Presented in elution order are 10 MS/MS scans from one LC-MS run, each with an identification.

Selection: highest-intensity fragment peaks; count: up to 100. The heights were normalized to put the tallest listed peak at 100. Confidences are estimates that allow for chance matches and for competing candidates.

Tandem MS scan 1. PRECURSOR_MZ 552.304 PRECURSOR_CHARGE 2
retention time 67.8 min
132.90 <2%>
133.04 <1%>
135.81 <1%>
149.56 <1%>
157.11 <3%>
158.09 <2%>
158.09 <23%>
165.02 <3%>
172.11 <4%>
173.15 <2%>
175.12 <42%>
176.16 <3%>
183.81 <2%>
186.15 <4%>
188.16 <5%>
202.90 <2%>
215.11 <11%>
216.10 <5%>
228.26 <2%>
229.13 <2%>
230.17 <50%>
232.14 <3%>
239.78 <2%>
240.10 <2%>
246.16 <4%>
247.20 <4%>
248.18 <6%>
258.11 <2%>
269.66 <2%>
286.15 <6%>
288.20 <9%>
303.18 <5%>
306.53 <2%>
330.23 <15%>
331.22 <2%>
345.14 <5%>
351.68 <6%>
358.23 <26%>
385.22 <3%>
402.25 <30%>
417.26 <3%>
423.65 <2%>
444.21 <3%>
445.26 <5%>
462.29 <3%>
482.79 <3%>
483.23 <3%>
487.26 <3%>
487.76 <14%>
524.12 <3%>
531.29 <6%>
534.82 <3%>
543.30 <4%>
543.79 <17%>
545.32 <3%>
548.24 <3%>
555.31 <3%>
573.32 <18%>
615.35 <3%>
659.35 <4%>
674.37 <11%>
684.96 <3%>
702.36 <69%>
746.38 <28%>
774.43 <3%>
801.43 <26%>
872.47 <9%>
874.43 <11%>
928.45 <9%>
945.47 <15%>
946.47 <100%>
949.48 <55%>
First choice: (tmt)-QSQEVAGR
Confidence: 99%
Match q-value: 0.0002; From protein: Cingulin (CGN, Q9P2M7); Species: Homo sapiens; Order not shown by the fragments: none
Peak identities:
y1	175.12
y2	232.14
y3	303.18
y4	402.25
y5	531.29
y6	659.35
y7	746.38
b1	358.23
b2	445.26
b3	573.32
b4	702.36
b5	801.43
b6	872.47
y1-H2O	157.11
y1-NH3	158.09
y2-NH3	215.11
y3-NH3	286.15
y4-NH3	385.22
b3-H2O	555.31
a1	330.23
a2	417.26
a3	545.32
a4	674.37
parent-H2O++	543.30
parent-NH3++	543.79
int SQ	216.10
int QE-H2O	240.10
int QE	258.11
int SQE	345.14
int SQEV	444.21
intact tag	230.17

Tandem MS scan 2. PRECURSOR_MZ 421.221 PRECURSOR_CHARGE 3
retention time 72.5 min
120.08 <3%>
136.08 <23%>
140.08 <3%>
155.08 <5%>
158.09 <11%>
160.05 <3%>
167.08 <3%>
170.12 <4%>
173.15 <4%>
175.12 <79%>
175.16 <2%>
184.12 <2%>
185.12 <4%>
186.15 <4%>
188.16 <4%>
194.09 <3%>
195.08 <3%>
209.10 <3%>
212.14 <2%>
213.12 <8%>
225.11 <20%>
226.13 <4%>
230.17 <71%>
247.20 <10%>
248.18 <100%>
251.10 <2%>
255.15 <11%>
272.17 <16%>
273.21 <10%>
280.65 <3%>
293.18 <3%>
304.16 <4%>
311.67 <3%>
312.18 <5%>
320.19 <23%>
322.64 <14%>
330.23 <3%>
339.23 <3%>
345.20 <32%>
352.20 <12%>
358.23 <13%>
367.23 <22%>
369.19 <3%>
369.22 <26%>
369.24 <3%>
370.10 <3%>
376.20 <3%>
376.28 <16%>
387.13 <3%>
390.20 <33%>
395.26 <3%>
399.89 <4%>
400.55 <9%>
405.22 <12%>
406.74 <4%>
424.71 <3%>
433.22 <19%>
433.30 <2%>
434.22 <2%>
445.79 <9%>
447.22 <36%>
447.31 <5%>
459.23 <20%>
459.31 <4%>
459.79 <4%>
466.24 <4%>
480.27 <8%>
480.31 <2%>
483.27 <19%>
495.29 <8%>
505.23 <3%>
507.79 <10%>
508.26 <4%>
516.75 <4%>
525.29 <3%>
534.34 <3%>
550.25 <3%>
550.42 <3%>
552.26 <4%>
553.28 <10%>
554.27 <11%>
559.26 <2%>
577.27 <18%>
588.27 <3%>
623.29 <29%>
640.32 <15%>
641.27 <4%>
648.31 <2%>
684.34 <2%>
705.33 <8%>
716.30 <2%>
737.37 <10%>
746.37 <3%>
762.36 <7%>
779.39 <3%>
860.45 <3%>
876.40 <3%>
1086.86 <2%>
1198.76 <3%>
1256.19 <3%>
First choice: (tmt)-DYDRNPPR
Confidence: 99%
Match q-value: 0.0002; From protein: RNA-binding protein 26 (RBM26, Q5T8P6); Species: Homo sapiens; Order not shown by the fragments: none
Peak identities:
y1	175.12
y2	272.17
y3	369.22
y3++	185.12
y4	483.27
y5++	320.19
y7++	459.23
b1	345.20
b2	508.26
b3	623.29
b4	779.39
b4++	390.20
b5++	447.22
y1-NH3	158.09
y2-NH3	255.15
y3-NH3	352.20
y4-NH3	466.24
y5-NH3++	311.67
y6-NH3	737.37
y6-NH3++	369.19
b4-NH3	762.36
b5-NH3	876.40
a2	480.27
immonium Y	136.08
intact tag	230.17

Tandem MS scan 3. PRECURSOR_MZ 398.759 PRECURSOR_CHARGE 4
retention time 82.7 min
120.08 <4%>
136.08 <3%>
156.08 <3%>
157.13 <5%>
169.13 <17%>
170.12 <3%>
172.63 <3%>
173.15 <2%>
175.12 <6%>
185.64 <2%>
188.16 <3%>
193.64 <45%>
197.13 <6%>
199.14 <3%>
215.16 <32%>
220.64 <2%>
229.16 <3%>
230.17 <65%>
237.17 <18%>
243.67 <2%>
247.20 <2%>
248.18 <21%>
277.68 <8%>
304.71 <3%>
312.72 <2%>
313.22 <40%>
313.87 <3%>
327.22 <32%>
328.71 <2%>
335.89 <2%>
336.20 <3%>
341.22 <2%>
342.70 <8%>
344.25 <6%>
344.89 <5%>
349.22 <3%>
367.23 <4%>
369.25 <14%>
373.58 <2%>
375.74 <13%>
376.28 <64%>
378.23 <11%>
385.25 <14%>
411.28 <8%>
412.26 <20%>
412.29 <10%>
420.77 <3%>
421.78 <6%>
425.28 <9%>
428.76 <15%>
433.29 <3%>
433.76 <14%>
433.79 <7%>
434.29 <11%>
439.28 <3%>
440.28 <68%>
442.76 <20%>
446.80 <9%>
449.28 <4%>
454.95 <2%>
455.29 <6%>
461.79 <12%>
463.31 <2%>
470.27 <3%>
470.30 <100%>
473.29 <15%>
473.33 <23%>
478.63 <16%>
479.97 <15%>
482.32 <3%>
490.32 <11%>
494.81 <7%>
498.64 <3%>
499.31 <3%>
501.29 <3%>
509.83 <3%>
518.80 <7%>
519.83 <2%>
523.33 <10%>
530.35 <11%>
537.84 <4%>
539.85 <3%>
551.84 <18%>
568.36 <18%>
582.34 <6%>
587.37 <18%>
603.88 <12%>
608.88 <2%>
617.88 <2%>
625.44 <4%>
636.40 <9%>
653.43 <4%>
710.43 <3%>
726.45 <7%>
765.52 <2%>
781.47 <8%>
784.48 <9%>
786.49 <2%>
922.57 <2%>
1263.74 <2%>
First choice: (tmt)-RAPVPVRGGPK(tmt)
Confidence: 99%
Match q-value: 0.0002; From protein: Interleukin enhancer-binding factor 3 (ILF3, Q12906); Species: Homo sapiens; Order not shown by the fragments: none
Peak identities:
y1	376.28
y2	473.33
y2++	237.17
y3	530.35
y4	587.37
y6++	421.78
y7++	470.30
y7+++	313.87
y8++	519.83
y9++	568.36
y10++	603.88
b1++	193.64
b2++	229.16
b3++	277.68
b4	653.43
b4++	327.22
b5++	375.74
b6++	425.28
b7+++	335.89
b10++	608.88
y5-NH3	726.45
y7-NH3	922.57
y7-NH3++	461.79
b2-NH3	440.28
b2-NH3++	220.64
b4-NH3	636.40
b5-NH3++	367.23
b7-NH3++	494.81
b8-NH3++	523.33
b9-NH3++	551.84
a4	625.44
int PV-CO	169.13
int PV	197.13
intact tag	230.17

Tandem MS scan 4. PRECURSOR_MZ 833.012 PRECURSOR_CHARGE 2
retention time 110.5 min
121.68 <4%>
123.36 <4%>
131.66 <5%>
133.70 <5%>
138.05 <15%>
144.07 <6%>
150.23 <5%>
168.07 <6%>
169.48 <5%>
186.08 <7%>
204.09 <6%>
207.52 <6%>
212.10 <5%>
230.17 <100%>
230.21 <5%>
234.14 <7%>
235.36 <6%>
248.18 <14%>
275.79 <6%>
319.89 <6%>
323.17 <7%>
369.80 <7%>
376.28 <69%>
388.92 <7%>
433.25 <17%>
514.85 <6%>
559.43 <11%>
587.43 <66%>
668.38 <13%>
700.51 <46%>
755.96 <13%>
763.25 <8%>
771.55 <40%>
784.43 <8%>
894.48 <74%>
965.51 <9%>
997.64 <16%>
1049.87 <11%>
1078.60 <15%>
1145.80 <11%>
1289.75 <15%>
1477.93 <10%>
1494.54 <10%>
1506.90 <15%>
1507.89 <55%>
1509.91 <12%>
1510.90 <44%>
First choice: (tmt)-K(tmt)LAPEYEK(tmt)
Confidence: 98%
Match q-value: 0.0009; From protein: Protein disulfide-isomerase A4 (PDIA4, P13667); Species: Homo sapiens; Order not shown by the fragments: P4-E5, Y6-E7
Peak identities:
y1	376.28
y3	668.38
y5	894.48
y6	965.51
y7	1078.60
b1	587.43
b2	700.51
b3	771.55
b5	997.64
b7	1289.75
a1	559.43
intact tag	230.17

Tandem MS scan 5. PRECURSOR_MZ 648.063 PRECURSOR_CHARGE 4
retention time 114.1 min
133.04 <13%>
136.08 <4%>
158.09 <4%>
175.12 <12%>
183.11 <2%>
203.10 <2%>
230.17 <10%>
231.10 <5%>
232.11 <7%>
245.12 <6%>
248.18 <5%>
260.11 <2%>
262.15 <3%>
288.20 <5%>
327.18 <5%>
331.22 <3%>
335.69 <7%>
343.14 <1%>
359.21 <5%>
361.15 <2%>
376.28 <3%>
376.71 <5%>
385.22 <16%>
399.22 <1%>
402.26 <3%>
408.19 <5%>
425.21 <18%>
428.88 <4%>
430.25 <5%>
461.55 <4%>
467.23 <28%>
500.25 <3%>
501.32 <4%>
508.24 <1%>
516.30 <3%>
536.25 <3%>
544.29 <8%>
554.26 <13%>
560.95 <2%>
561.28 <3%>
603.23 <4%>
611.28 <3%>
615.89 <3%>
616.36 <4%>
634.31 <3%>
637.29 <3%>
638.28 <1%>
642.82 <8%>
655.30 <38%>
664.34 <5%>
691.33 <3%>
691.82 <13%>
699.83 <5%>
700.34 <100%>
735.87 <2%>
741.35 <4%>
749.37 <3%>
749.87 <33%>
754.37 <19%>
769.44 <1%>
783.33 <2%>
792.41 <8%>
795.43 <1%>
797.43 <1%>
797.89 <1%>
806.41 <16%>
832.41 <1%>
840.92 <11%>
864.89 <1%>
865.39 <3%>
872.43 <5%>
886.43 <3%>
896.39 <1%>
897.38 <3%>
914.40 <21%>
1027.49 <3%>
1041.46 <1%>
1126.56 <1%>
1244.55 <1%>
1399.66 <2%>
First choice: (tmt)-EANM(ox)AVTRDDDVLC(cam)VTEYSR
Confidence: 90%
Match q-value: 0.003; From protein: Laminin subunit alpha-3 (LAMA3, Q16787); Species: Homo sapiens; Order not shown by the fragments: A5-V6, T7-D11
Peak identities:
y1	175.12
y2	262.15
y3	425.21
y4	554.26
y5	655.30
y6	754.37
y7	914.40
y8	1027.49
y9	1126.56
y14++	864.89
b1	359.21
b2	430.25
b3	544.29
b4	691.33
y1-NH3	158.09
y2-NH3	245.12
y3-NH3	408.19
y4-H2O	536.25
y5-H2O	637.29
y5-NH3	638.28
y7-H2O	896.39
y7-NH3	897.38
b6-CH4SO	797.43
b11-CH4SO	1399.66
a1	331.22
a2	402.26
a3	516.30
int C(cam)VT-H2O	343.14
int C(cam)VT	361.15
immonium C(cam)	133.04
immonium Y	136.08
intact tag	230.17

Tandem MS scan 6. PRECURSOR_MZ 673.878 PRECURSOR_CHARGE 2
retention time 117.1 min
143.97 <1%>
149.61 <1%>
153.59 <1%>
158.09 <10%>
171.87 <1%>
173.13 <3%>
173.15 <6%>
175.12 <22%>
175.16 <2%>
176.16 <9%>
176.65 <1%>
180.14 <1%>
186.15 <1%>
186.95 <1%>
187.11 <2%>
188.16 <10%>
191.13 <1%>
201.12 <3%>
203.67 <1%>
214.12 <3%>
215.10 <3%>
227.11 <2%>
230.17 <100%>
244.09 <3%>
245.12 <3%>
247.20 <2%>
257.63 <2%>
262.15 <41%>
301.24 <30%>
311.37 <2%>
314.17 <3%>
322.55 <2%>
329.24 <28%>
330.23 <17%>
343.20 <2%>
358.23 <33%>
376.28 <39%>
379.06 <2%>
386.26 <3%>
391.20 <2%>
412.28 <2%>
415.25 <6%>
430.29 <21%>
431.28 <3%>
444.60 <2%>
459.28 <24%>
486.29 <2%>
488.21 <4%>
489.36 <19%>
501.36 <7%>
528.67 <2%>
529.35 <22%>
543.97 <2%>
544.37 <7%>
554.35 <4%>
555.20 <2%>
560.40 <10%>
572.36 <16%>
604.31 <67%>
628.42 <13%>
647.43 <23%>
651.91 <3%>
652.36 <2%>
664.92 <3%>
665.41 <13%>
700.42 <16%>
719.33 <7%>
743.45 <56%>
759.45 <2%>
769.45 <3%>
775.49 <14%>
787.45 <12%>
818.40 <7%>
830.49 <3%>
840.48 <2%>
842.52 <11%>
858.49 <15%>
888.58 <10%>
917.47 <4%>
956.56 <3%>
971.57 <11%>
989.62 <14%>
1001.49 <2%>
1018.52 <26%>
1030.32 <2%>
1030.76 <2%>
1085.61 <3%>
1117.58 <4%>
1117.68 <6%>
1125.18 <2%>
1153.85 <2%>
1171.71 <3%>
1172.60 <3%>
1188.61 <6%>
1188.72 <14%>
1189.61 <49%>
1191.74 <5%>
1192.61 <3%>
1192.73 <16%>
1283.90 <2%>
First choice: (tmt)-VTVVDVNESR
Confidence: 99%
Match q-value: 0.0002; From protein: UDP-glucose 6-dehydrogenase (UGDH, O60701); Species: Homo sapiens; Order not shown by the fragments: none
Peak identities:
y1	175.12
y2	262.15
y3	391.20
y5	604.31
y6	719.33
y7	818.40
y8	917.47
y9	1018.52
b1	329.24
b2	430.29
b3	529.35
b4	628.42
b5	743.45
b6	842.52
b7	956.56
b8	1085.61
y1-NH3	158.09
y2-NH3	245.12
y4-NH3	488.21
y9-NH3	1001.49
b2-H2O	412.28
a1	301.24
a3	501.36
int VVD	314.17
intact tag	230.17
Probably mixed in: (tmt)-QTLQSAIK(tmt)/2 at m/z 673.93, with y1 376.28, b2 459.28, y2 489.36, y3 560.40, b3 572.36, y4 647.43, b4 700.42, y5 775.49, b5 787.45, b6 858.49, y6 888.58, b7 971.57, y7 989.62

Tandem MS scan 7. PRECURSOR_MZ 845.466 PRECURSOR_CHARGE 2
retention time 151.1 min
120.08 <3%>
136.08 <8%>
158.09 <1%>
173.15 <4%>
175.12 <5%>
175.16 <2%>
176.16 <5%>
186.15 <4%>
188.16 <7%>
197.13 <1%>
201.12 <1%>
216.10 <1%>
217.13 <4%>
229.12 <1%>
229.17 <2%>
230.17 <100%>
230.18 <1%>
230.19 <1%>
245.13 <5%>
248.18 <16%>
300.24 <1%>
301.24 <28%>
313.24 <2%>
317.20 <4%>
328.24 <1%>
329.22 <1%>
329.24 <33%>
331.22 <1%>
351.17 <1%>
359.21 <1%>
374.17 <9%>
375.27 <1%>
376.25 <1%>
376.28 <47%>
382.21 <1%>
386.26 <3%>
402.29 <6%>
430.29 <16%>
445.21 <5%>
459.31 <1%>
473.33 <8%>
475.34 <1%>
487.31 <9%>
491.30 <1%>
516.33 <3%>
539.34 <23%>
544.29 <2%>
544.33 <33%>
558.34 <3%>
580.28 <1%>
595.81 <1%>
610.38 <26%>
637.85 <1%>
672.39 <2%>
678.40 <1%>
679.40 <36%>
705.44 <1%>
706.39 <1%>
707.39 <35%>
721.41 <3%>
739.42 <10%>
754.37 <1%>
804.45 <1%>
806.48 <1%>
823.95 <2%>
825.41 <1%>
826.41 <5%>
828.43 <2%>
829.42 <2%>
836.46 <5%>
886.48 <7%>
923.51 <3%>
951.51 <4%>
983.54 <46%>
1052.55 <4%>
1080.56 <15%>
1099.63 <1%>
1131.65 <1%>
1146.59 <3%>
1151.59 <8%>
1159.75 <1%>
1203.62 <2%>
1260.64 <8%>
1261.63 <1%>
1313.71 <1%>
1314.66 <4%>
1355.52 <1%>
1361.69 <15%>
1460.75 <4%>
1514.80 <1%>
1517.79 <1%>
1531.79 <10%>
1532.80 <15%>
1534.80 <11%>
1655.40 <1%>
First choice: (tmt)-VTGGYPFEAYK(tmt)
Confidence: 99%
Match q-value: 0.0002; From protein: Ubiquitin-like modifier-activating enzyme 6 (UBA6, A0AVT1); Species: Homo sapiens; Order not shown by the fragments: none
Peak identities:
y1	376.28
y2	539.34
y3	610.38
y4	739.42
y5	886.48
y6	983.54
y7	1146.59
y8	1203.62
y9	1260.64
y10	1361.69
b1	329.24
b2	430.29
b3	487.31
b4	544.33
b5	707.39
b6	804.45
b7	951.51
b8	1080.56
b9	1151.59
b10	1314.66
y4-H2O	721.41
a1	301.24
a2	402.29
a3	459.31
a4	516.33
a5	679.40
a7	923.51
a8	1052.55
parent-H2O++	836.46
int TGG	216.10
int PF-CO	217.13
int PF	245.13
int PFE	374.17
int PFEA	445.21
immonium F	120.08
immonium Y	136.08
intact tag	230.17

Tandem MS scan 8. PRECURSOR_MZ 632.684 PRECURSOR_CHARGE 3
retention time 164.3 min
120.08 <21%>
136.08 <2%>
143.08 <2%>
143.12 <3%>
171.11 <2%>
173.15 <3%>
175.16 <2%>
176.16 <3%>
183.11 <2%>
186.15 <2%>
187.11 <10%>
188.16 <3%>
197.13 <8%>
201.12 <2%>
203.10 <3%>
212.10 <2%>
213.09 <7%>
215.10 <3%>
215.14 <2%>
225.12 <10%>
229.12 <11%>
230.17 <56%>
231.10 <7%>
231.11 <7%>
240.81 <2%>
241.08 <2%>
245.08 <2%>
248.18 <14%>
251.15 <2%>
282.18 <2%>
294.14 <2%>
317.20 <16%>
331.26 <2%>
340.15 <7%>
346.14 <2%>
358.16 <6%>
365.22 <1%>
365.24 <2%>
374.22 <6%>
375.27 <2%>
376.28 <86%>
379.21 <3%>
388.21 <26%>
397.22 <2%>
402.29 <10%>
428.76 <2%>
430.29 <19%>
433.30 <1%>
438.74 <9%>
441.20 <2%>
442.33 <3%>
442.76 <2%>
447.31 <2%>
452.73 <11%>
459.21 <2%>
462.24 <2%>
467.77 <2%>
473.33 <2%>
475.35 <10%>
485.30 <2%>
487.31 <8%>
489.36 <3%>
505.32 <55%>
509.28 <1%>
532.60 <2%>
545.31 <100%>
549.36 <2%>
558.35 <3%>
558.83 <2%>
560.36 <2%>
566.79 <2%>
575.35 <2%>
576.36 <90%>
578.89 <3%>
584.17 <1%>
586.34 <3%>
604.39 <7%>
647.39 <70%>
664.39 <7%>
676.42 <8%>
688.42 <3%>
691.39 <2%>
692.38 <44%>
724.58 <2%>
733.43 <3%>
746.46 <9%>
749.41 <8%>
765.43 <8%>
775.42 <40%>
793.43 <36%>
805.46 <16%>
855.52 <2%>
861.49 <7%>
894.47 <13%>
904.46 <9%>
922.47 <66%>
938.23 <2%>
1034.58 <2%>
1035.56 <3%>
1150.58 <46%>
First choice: (tmt)-SLDFTELDVAAEK(tmt)
Confidence: 99%
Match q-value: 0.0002; From protein: Angiotensinogen (AGT, P01019); Species: Homo sapiens; Order not shown by the fragments: none
Peak identities:
y1	376.28
y2	505.32
y3	576.36
y4	647.39
y5	746.46
y6	861.49
b1	317.20
b2	430.29
b3	545.31
b4	692.38
b5	793.43
b6	922.47
b7	1035.56
b8	1150.58
y2-H2O	487.31
y3-H2O	558.35
b5-H2O	775.42
b6-H2O	904.46
a2	402.29
a4	664.39
a5	765.43
a6	894.47
int AA	143.08
int VA-CO	143.12
int VA	171.11
int DV-CO	187.11
int LD-CO	201.12
int TE-CO	203.10
int TE-H2O	213.09
int DV	215.10
int LD	229.12
int TE	231.10
int ELD-H2O	340.15
int ELD	358.16
int TELD	459.21
immonium F	120.08
intact tag	230.17

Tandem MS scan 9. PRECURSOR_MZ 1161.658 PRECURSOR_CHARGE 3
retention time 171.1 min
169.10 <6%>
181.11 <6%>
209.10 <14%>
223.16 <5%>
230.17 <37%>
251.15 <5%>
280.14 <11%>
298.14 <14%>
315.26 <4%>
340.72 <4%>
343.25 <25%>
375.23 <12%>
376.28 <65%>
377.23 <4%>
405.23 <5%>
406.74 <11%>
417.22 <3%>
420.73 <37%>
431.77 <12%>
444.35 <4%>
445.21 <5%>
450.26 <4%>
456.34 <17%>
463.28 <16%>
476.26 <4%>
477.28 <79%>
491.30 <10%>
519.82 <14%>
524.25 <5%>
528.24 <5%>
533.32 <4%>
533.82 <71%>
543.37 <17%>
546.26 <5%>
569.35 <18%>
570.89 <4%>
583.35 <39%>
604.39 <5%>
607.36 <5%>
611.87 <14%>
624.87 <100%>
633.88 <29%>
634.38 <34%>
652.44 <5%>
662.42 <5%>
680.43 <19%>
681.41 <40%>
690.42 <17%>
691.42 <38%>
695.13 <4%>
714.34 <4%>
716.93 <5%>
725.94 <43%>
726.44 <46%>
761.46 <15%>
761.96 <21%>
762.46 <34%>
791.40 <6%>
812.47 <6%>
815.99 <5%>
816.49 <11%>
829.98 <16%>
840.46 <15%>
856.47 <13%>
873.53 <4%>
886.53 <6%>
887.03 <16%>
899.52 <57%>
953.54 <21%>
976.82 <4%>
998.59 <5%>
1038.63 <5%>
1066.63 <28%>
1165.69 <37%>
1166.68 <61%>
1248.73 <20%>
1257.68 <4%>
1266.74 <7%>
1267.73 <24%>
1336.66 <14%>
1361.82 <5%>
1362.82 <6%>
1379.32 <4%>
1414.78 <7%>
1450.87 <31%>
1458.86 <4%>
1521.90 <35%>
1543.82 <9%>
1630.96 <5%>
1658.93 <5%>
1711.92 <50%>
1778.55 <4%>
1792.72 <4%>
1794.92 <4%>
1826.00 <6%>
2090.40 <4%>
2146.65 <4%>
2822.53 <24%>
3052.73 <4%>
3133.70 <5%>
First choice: (tmt)-LLSHC(cam)LLVTLAAHLPAEFTPAVHASLDK(tmt)
Confidence: 99%
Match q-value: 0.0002; From protein: Hemoglobin subunit alpha (HBA1, P69905); Species: Homo sapiens; Order not shown by the fragments: P15-E17, P20-A21
Peak identities:
y1	376.28
y2	491.30
y3	604.39
y4	691.42
y5	762.46
y6	899.52
y6++	450.26
y7	998.59
y9	1166.68
y10	1267.73
y11	1414.78
y14	1711.92
y14++	856.47
b1	343.25
b2	456.34
b3	543.37
b4	680.43
b4++	340.72
b5	840.46
b5++	420.73
b6	953.54
b6++	477.28
b7	1066.63
b7++	533.82
b8	1165.69
b8++	583.35
b9	1266.74
b9++	633.88
b10++	690.42
b11	1450.87
b11++	725.94
b12	1521.90
b12++	761.46
b13++	829.98
b14++	886.53
b4-H2O	662.42
b9-H2O	1248.73
b9-H2O++	624.87
b10-H2O	1361.82
b10-H2O++	681.41
b11-H2O++	716.93
a1	315.26
a4	652.44
a5	812.47
a7	1038.63
int PA	169.10
int AH-CO	181.11
int AH	209.10
int HL-CO	223.16
int HL	251.15
int AAH	280.14
int PAE	298.14
int PAVH	405.23
int FTPA	417.22
int PAEF	445.21
int PAVHA	476.26
int PAEFT	546.26
intact tag	230.17
b9++ isotope	634.38
b11++ isotope	726.44
b12++ isotope	761.96

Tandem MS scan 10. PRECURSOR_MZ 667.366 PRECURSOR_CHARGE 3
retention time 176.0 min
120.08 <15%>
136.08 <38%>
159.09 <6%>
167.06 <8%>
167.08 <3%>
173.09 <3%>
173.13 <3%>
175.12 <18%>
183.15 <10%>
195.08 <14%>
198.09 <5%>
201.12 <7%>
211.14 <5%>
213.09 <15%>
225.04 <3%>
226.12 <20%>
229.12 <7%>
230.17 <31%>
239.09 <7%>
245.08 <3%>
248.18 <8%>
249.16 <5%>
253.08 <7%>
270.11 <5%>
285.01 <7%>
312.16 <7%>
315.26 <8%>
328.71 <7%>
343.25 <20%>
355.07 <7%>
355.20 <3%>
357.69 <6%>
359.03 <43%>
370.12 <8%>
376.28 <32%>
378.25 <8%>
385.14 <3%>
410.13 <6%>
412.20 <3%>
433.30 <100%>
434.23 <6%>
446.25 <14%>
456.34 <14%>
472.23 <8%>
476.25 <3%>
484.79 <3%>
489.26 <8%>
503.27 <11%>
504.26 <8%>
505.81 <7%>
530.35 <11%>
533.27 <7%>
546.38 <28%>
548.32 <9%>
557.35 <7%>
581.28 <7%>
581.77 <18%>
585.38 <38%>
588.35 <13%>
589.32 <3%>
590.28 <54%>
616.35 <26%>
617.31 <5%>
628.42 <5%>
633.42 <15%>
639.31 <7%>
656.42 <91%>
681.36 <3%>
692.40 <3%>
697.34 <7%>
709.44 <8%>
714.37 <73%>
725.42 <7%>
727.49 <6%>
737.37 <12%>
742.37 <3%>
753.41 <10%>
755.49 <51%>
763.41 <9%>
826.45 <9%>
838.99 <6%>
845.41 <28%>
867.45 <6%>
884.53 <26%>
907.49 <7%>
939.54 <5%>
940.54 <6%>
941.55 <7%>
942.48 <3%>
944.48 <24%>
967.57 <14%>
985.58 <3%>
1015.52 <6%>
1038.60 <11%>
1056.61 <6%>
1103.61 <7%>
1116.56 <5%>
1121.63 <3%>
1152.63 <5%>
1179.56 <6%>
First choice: (tmt)-LIEAVETAVMPQWQR
Confidence: 99%
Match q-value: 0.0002; From protein: Alanine--tRNA ligase, mitochondrial (AARS2, Q5JTZ9); Species: Homo sapiens; Order not shown by the fragments: W13-Q14
Peak identities:
y1	175.12
y3	489.26
y4	617.31
y5	714.37
y5++	357.69
y6	845.41
y7	944.48
y8	1015.52
y9	1116.56
b1	343.25
b2	456.34
b3	585.38
b4	656.42
b5	755.49
b6	884.53
b7	985.58
b8	1056.61
y3-NH3	472.23
y5-NH3	697.34
b7-H2O	967.57
b8-H2O	1038.60
a1	315.26
a4	628.42
a5	727.49
int PQW	412.20
immonium W	159.09
intact tag	230.17

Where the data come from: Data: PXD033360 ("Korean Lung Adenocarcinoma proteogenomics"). The sample analysed here came from Homo sapiens. The digesting enzyme was trypsin. Recorded with HCD fragmentation (instrument: Q Exactive).